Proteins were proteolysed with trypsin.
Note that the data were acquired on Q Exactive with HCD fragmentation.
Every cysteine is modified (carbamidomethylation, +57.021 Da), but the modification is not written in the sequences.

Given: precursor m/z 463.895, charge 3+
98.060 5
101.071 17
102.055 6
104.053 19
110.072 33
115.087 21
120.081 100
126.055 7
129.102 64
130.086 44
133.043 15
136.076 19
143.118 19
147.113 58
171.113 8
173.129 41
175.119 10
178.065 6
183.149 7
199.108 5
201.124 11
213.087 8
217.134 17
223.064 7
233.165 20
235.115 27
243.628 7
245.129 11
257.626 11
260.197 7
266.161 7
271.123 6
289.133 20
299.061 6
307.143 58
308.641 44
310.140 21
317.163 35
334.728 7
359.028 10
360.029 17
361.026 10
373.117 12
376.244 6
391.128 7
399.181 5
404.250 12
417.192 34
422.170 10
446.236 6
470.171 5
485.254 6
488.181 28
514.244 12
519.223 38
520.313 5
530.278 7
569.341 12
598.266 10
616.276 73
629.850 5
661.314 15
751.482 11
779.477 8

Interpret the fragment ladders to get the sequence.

The precursor, m/z 463.895 with charge state 3+, has neutral mass 1388.663 Da.

y-ion series, C-terminus onward, starting at 19.018 (water plus a proton):
y1 147.113: +128.095 = K
y2 307.143: +160.030 = C(+57.02)
y3 422.170: +115.027 = D
y4 519.223: +97.053 = P
y5 616.276: +97.053 = P
Subtracting the last y ion from MH+: 773.39 = a stretch that the mass alone does not identify

Take a proton (1.007) as the start and read the b series from the N-terminus:
b2 289.133: +288.126 = possibly C(+57.02) + K
b3 417.192: +128.059 = Q
b4 514.244: +97.052 = P
b5 661.314: +147.070 = F

Given the precursor mass, the b ion at 661.314 and the y ion at 616.276 break bonds that are 113.09 apart: L/I

Combined: <gap 288.126>QPFLPPDCK. These steps give only the mass of each gap. Read L as L or I.

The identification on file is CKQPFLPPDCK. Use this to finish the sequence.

C[+57.0215]K accounts for the 288.126 gap (calc. 288.126).
The peptide's calculated mass is 1388.658 Da.

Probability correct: 99%
Peak identities: 101.071 imm. Q, 120.081 imm. F, 129.102 y1-H2O, 130.086 y1-NH3, 133.043 a1, 147.113 y1, 213.087 internal PD, 217.134 internal PF-CO, 245.129 internal PF, 257.626 b4(2+), 271.123 b2-H2O, 289.133 b2, 307.143 y2, 308.641 y5(2+), 310.140 internal PPD, 373.117 internal PDC, 399.181 b3-H2O, 417.192 b3, 422.170 y3, 470.171 internal PPDC, 514.244 b4, 519.223 y4, 598.266 y5-H2O, 616.276 y5, 661.314 b5